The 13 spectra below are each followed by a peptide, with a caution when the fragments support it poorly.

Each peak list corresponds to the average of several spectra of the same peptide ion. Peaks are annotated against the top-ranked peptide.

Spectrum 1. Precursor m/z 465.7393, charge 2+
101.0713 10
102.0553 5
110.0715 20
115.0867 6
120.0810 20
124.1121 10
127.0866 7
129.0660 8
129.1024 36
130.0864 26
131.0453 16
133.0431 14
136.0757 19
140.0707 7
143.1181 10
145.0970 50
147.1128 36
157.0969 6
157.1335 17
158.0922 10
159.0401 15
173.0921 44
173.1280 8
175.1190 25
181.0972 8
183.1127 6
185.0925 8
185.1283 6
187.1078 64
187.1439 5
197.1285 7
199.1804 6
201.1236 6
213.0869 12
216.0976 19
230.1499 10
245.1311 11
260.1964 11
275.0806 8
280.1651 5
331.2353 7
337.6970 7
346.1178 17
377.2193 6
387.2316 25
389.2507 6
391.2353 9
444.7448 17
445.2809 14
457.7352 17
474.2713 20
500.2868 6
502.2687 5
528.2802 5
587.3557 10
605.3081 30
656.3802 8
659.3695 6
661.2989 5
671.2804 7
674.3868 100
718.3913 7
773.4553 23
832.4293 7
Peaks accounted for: [(147.1128, "y1"), (129.1024, "y1-H2O"), (605.3081, "y5"), (130.0864, "y1-NH3"), (445.2809, "y4"), (133.0431, "imm. C(cam)"), (213.0869, "b2"), (260.1964, "y2"), (185.0925, "a2"), (331.2353, "y3"), (671.2804, "b6"), (718.3913, "y6")]
Interpretation: Q[Gln->pyro-Glu]TLC[Carbamidomethyl]NALK - 0.99
Calculated mass: 929.4641 Da

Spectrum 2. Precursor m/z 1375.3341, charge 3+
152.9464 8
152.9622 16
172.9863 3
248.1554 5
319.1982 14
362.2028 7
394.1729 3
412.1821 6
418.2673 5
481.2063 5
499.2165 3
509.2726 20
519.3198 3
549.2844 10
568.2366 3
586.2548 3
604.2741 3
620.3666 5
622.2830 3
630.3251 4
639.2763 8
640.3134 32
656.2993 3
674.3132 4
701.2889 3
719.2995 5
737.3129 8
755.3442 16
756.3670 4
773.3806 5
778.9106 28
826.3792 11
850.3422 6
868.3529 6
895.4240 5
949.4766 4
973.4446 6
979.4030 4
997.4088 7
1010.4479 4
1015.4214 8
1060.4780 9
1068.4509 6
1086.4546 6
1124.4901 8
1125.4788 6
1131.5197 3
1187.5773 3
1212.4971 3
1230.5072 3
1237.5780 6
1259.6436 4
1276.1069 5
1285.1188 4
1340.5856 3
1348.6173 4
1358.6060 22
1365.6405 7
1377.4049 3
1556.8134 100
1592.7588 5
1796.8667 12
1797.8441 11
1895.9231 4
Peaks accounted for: [(755.3442, "b9-H2O"), (412.1821, "b5-NH3"), (1276.1069, "b25++"), (773.3806, "b9"), (674.3132, "b8"), (756.3670, "b9-NH3"), (656.2993, "b8-H2O"), (622.2830, "y12-H2O++"), (499.2165, "b6-NH3"), (1187.5773, "b13-NH3"), (586.2548, "b7-NH3")]
Interpretation: QAGATSSAVGFNIQLNDC[Carbamidomethyl]DTTVATKAAVAFLGTAIDATHTD - 0.60

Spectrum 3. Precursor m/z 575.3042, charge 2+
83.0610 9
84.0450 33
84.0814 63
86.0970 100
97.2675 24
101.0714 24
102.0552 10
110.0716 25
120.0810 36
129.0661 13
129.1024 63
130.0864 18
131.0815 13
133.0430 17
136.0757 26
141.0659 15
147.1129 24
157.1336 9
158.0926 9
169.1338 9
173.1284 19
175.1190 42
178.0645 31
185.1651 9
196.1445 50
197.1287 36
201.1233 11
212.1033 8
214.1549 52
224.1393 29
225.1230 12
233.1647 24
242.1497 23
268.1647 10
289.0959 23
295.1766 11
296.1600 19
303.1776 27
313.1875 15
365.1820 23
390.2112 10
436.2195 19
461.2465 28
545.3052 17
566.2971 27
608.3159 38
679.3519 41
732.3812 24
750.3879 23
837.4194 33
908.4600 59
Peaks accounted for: [(86.0970, "imm. L/I"), (908.4600, "y9"), (214.1549, "a2"), (175.1190, "y1"), (679.3519, "y6"), (608.3159, "y5"), (120.0810, "imm. F"), (837.4194, "y8"), (84.0450, "imm. Q-NH3"), (224.1393, "b2-H2O"), (461.2465, "y4"), (566.2971, "prec-H2O++"), (101.0714, "a1"), (732.3812, "y7-H2O"), (242.1497, "b2"), (750.3879, "y7"), (296.1600, "b3-NH3"), (313.1875, "b3"), (225.1230, "b2-NH3"), (295.1766, "b3-H2O"), (390.2112, "y3"), (158.0926, "y1-NH3")]
Interpretation: QLASAAFAQSR - 0.99
Calculated mass: 1148.5938 Da

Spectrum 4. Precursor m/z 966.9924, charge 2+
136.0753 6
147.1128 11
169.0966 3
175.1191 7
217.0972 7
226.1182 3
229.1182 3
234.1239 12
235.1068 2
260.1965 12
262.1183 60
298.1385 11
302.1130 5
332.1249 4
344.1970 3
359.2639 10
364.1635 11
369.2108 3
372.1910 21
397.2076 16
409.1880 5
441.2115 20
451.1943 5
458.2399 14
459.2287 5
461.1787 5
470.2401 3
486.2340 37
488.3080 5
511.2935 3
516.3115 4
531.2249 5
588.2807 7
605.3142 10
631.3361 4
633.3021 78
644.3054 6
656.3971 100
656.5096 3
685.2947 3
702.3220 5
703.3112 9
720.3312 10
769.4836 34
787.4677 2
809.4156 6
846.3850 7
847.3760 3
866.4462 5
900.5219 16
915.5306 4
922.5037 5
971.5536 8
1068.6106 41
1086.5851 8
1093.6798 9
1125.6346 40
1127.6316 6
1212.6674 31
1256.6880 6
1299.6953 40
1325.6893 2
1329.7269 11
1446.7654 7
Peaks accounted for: [(656.3971, "y6"), (1068.6106, "y10"), (1125.6346, "y11"), (1299.6953, "y13"), (769.4836, "y7"), (1212.6674, "y12"), (372.1910, "b3"), (900.5219, "y8"), (397.2076, "int(PAEV)"), (260.1965, "y2"), (147.1128, "y1"), (298.1385, "int(PAE)"), (359.2639, "y3"), (703.3112, "b6-H2O"), (971.5536, "y9"), (1446.7654, "y14"), (217.0972, "int(FS-H2O)"), (488.3080, "y4"), (226.1182, "int(GPA)"), (344.1970, "a3"), (169.0966, "int(PA)"), (229.1182, "int(EV)"), (235.1068, "int(FS)")]
Interpretation: Q[Gln->pyro-Glu]IFN[Deamidated]FSSGPAMLPAEVLK - 0.99
Calculated mass: 1931.9703 Da

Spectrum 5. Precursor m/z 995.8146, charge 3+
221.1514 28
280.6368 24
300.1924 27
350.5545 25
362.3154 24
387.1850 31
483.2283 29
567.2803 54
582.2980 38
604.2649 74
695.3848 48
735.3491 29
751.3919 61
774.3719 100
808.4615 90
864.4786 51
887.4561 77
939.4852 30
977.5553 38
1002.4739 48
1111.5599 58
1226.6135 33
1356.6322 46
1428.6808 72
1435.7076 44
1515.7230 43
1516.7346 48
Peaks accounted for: [(774.3719, "y7"), (808.4615, "b7"), (887.4561, "y8"), (604.2649, "y5"), (1428.6808, "y13"), (1111.5599, "b10"), (695.3848, "b6"), (1516.7346, "y14 isotope"), (1002.4739, "y9"), (1515.7230, "y14"), (582.2980, "b5"), (483.2283, "b4")]
Interpretation: RDNPVLIMGDMN[Deamidated]ISPTDLDIGIGEENR - 0.90
Calculated mass: 2984.4219 Da

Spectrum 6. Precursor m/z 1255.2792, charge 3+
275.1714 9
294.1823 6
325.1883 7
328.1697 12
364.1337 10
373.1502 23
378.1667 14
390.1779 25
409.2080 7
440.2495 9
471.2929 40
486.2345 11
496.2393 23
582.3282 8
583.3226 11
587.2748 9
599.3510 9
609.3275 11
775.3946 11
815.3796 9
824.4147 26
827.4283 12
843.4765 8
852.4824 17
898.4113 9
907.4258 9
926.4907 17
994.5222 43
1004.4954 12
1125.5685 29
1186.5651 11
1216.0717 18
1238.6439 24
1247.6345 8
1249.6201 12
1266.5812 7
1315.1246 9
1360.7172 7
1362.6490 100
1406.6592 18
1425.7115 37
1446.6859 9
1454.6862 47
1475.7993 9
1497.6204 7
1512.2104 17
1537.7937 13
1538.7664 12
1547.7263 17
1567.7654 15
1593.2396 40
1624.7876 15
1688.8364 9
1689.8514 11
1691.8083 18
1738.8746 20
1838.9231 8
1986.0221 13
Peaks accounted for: [(994.5222, "y9"), (1125.5685, "y10"), (824.4147, "y7"), (390.1779, "b3"), (1238.6439, "y11"), (496.2393, "y4"), (373.1502, "b3-NH3"), (1738.8746, "y16"), (1537.7937, "y14"), (1249.6201, "prec-NH3+++"), (609.3275, "y5"), (486.2345, "b4-NH3"), (898.4113, "b18-H2O++"), (1315.1246, "y26-NH3++"), (409.2080, "y3")]
Interpretation: QNFLQTDASINHGN[Deamidated]SGGALVNSLGELMGINTLSFDK - 0.45; alternatively QNFLQTDASIN[Deamidated]HGNSGGALVNSLGELMGINTLSFDK - 0.40
These differ only in where the modification sits.

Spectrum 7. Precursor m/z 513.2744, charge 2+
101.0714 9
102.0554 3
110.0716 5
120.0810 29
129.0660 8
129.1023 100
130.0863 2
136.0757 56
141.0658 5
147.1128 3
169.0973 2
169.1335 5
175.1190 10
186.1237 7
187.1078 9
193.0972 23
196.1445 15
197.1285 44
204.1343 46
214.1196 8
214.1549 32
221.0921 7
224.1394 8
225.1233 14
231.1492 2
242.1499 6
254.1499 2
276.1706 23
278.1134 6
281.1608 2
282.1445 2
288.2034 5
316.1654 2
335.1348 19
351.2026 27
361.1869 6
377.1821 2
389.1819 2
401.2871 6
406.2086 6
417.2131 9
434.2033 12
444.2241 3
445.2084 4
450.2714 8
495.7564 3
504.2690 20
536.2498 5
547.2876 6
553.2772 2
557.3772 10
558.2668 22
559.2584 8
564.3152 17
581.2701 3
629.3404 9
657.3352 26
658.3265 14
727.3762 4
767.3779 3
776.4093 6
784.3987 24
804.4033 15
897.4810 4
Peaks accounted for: [(136.0757, "imm. Y"), (204.1343, "y2"), (214.1549, "a2"), (120.0810, "imm. F"), (351.2026, "y3"), (657.3352, "b6-H2O"), (784.3987, "y7"), (276.1706, "int(FK)"), (193.0972, "int(GY-CO)"), (558.2668, "b5-H2O"), (504.2690, "prec-H2O++"), (335.1348, "int(GYN)"), (564.3152, "y5"), (804.4033, "b7-H2O"), (225.1233, "b2-NH3"), (434.2033, "int(GYNV)"), (101.0714, "a1"), (187.1078, "y2-NH3"), (450.2714, "y4"), (224.1394, "b2-H2O"), (214.1196, "int(NV)"), (186.1237, "y2-H2O"), (221.0921, "int(GY)"), (361.1869, "int(NVF)"), (242.1499, "b2"), (547.2876, "y5-NH3"), (278.1134, "int(YN)"), (445.2084, "b4-NH3"), (897.4810, "y8"), (727.3762, "y6"), (444.2241, "b4-H2O"), (767.3779, "y7-NH3"), (377.1821, "int(YNV)"), (281.1608, "b3-H2O"), (282.1445, "b3-NH3")]
Interpretation: QLGYNVFKG - 0.99
Calculated mass: 1024.5342 Da

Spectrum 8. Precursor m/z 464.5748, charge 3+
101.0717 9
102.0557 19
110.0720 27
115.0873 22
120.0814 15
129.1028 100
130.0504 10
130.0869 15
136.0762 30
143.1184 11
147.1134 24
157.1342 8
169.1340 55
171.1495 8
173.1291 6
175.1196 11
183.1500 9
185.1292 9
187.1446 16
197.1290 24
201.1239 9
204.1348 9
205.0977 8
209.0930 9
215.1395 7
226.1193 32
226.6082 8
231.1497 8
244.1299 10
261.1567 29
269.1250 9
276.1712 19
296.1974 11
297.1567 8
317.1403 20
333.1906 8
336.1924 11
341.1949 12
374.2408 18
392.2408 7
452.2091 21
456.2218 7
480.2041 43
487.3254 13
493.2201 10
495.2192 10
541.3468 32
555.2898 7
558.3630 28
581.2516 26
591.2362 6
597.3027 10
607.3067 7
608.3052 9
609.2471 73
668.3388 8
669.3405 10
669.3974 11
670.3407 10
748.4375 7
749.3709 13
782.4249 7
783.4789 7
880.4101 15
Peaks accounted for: [(129.1028, "y1-H2O"), (609.2471, "b4"), (480.2041, "b3"), (136.0762, "imm. Y"), (261.1567, "y2"), (558.3630, "y5"), (581.2516, "a4"), (147.1134, "y1"), (452.2091, "a3"), (317.1403, "b2"), (102.0557, "imm. E"), (374.2408, "y3"), (130.0869, "y1-NH3"), (487.3254, "y4"), (669.3974, "y6-NH3"), (244.1299, "y2-NH3"), (101.0717, "imm. Q"), (297.1567, "int(PQA)"), (392.2408, "y7++"), (783.4789, "y7"), (591.2362, "b4-H2O")]
Interpretation: RC[Carbamidomethyl]YEPQALLNK - 0.99
Calculated mass: 1390.7027 Da

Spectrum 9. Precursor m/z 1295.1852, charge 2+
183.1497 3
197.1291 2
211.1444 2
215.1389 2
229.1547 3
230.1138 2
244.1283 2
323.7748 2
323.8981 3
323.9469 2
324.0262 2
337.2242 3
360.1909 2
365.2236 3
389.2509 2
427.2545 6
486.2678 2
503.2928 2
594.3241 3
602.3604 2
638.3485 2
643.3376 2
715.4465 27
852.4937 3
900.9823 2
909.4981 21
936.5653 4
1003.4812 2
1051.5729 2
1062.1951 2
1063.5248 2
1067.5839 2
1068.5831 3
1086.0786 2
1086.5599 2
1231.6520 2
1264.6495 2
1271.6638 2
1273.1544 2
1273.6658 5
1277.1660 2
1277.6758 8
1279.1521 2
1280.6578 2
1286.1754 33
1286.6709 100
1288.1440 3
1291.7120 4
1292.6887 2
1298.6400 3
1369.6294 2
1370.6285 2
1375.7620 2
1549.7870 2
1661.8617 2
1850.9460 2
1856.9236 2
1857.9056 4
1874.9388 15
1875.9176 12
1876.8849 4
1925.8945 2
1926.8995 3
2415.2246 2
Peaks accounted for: [(1286.6709, "prec-NH3++"), (1286.1754, "prec-H2O++"), (715.4465, "y6"), (909.4981, "y15++"), (1874.9388, "b17"), (1875.9176, "b17 isotope"), (1273.6658, "y11-H2O"), (1291.7120, "y11"), (1857.9056, "b17-NH3"), (337.2242, "b3-H2O"), (1298.6400, "b12"), (1661.8617, "y14"), (1280.6578, "b12-H2O"), (602.3604, "y5"), (503.2928, "y4"), (486.2678, "y4-NH3"), (1856.9236, "b17-H2O"), (389.2509, "y3"), (197.1291, "int(TI-H2O)"), (900.9823, "y15-NH3++"), (2415.2246, "b22"), (215.1389, "int(TI)")]
Interpretation: QLLGASSDRLQENSLFDIVNTIR - 0.90
Calculated mass: 2588.3558 Da

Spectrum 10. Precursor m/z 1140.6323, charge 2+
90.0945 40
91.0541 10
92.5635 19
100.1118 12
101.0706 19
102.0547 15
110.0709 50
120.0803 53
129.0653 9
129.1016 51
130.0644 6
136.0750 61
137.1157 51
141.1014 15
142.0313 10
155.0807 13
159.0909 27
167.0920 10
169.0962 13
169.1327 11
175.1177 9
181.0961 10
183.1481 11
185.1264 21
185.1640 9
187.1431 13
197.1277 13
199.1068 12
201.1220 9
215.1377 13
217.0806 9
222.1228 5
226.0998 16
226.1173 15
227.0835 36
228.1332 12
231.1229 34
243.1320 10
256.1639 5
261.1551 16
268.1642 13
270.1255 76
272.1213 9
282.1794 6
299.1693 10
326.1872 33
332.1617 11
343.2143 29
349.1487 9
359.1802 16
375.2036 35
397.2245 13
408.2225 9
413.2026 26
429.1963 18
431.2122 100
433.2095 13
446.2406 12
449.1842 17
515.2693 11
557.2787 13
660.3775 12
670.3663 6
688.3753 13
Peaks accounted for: [(136.0750, "imm. Y"), (120.0803, "imm. F"), (129.1016, "y1-H2O"), (110.0709, "imm. H"), (261.1551, "y2"), (359.1802, "b3-H2O"), (557.2787, "b5-H2O"), (688.3753, "b6"), (660.3775, "a6"), (408.2225, "y3"), (670.3663, "b6-H2O"), (222.1228, "b2-H2O")]
Interpretation: Q[Gln->pyro-Glu]KHPTIPIGLLMYANLVFNK - 0.60

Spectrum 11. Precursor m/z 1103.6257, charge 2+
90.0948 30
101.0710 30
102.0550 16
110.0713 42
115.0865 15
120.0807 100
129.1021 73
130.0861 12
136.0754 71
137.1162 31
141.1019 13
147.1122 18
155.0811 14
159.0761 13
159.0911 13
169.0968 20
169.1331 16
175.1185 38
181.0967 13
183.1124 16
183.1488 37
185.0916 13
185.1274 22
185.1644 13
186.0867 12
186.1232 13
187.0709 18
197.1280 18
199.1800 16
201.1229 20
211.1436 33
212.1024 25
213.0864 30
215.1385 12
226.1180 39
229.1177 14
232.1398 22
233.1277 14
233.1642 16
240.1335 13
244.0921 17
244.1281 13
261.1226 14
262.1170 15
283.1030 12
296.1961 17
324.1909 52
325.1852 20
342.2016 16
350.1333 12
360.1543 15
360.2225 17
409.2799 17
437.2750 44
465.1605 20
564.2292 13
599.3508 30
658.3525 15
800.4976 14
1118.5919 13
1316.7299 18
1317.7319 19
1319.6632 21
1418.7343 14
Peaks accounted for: [(129.1021, "y1-H2O"), (324.1909, "b3"), (437.2750, "b4"), (101.0710, "imm. Q"), (1317.7319, "b13-NH3"), (1316.7299, "b13-H2O"), (147.1122, "y1"), (360.2225, "y3"), (409.2799, "a4"), (296.1961, "a3"), (183.1124, "a2"), (130.0861, "y1-NH3")]
Interpretation: Q[Gln->pyro-Glu]VILLDKVANLGSLGDQVNVK - 0.60

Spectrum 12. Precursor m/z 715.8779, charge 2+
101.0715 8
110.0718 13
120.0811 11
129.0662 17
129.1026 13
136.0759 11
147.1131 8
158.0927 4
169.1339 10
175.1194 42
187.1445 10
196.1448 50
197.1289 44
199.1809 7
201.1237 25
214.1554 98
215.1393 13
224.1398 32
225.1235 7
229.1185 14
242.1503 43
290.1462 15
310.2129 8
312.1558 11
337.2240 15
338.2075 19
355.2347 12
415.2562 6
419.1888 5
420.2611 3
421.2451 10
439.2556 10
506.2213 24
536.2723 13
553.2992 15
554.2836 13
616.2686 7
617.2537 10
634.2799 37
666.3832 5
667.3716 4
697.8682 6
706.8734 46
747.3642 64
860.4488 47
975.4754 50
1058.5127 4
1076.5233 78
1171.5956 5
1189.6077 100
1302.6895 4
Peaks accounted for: [(1189.6077, "y10"), (214.1554, "a2"), (1076.5233, "y9"), (747.3642, "y6"), (975.4754, "y8"), (860.4488, "y7"), (706.8734, "prec-H2O++"), (197.1289, "int(LT-H2O)"), (242.1503, "b2"), (175.1194, "y1"), (634.2799, "y5"), (224.1398, "b2-H2O"), (201.1237, "int(DI-CO)"), (506.2213, "y4"), (338.2075, "b3-NH3"), (290.1462, "y2"), (337.2240, "b3-H2O"), (553.2992, "b5-H2O"), (229.1185, "int(DI)"), (215.1393, "int(LT)"), (554.2836, "b5-NH3"), (355.2347, "b3"), (439.2556, "b4-NH3"), (617.2537, "y5-NH3"), (187.1445, "int(LT-CO)"), (101.0715, "a1"), (225.1235, "b2-NH3"), (616.2686, "y5-H2O"), (666.3832, "b6-H2O"), (1171.5956, "y10-H2O"), (419.1888, "y3"), (1302.6895, "y11"), (667.3716, "b6-NH3"), (158.0927, "y1-NH3"), (1058.5127, "y9-H2O")]
Interpretation: QILTDIIQSEDR - 0.99
Calculated mass: 1429.7413 Da

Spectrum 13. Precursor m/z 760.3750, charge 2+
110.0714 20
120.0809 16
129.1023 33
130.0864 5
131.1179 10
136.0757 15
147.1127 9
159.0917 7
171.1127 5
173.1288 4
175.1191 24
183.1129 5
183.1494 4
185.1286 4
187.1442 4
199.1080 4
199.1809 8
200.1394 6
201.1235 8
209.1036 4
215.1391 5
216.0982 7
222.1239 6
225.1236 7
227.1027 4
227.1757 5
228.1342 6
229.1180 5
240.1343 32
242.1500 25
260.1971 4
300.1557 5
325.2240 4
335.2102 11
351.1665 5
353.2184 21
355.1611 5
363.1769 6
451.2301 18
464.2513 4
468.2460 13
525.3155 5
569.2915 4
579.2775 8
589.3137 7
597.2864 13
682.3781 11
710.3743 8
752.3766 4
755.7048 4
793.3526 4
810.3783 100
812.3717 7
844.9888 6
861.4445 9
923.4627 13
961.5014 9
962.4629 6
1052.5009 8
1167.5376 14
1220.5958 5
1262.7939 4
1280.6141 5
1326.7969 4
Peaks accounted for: [(810.3783, "y6"), (240.1343, "b2"), (175.1191, "y1"), (353.2184, "b3"), (451.2301, "y3"), (120.0809, "imm. F"), (1167.5376, "y9"), (597.2864, "b5"), (468.2460, "b4"), (923.4627, "y7"), (682.3781, "a6"), (335.2102, "b3-H2O"), (579.2775, "b5-H2O"), (1052.5009, "y8"), (710.3743, "b6"), (201.1235, "int(ID-CO)"), (222.1239, "b2-H2O"), (229.1180, "int(ID)"), (1280.6141, "y10"), (325.2240, "a3"), (793.3526, "y6-NH3"), (569.2915, "a5")]
Interpretation: Q[Gln->pyro-Glu]KIDEIPFDFER - 0.99
Calculated mass: 1518.7355 Da

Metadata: The material is from Escherichia coli. The fragmentation method was HCD.